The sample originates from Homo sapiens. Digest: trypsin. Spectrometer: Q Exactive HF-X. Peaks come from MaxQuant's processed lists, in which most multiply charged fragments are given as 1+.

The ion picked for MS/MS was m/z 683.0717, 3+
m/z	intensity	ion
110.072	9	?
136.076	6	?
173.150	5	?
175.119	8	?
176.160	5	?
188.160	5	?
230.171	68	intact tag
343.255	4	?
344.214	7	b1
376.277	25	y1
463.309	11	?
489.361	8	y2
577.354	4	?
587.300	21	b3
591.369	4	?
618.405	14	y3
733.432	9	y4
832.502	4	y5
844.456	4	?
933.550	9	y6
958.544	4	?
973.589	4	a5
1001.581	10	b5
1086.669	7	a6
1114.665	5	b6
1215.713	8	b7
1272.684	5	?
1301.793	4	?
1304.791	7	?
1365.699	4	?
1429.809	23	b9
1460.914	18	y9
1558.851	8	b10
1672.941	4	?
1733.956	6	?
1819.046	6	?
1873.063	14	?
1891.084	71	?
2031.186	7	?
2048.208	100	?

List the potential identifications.
(tmt)-NQDGK(tmt)ITVDELK(tmt) (99%)